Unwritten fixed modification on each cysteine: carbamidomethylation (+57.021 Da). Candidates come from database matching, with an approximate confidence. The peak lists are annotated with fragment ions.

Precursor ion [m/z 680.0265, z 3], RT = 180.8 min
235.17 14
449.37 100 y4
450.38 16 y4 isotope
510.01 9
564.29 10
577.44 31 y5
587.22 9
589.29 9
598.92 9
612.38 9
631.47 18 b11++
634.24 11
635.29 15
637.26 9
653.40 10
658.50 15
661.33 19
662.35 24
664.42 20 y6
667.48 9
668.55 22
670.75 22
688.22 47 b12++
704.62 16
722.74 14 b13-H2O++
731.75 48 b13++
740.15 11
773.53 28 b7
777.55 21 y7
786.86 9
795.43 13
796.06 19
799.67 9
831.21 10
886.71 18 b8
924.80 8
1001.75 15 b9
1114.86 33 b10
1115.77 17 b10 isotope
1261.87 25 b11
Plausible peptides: {"IASCLEVLDLFLSQPHPV": "high"}
Calculated mass: 2037.0605 Da
Precursor mass error: -1.4 ppm
Share of listed intensity explained: 58%
Bond coverage: 8 of 17
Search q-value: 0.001
Termini: one end was not made by the enzyme
Order taken from the database: I1-V7, P15-V18

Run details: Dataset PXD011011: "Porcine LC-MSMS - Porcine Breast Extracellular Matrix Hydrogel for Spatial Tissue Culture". The biological source of the sample is Sus scrofa domesticus. Conditions of this sample: material: decellularized breast fatty tissue extracellular matrix. The digesting enzyme was trypsin. Data acquired on LTQ Orbitrap Elite. MS2 resolution: low (0.5 m/z tolerance).